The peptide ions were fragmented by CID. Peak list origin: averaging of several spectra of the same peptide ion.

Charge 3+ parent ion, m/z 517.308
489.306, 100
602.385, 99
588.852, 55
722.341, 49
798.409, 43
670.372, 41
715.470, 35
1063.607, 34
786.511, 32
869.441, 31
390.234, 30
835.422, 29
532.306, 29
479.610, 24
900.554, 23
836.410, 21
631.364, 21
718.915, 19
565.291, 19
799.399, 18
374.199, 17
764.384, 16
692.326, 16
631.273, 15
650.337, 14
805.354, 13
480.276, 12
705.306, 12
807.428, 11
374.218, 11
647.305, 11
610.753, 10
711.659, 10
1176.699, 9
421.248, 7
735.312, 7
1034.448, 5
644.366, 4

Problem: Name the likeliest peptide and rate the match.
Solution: LPYIYNALIVKSR
Posterior probability: 0.99

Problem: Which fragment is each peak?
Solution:
390.234,y3
489.306,y4
602.385,y5
715.470,y6
786.511,y7
900.554,y8
1063.607,y9
532.306,y9(2+)
1176.699,y10
588.852,y10(2+)
670.372,y11(2+)
718.915,y12(2+)
479.610,y12(3+)
374.199,b3
650.337,b5
764.384,b6
835.422,b7
807.428,a7
722.341,internal PYIYNA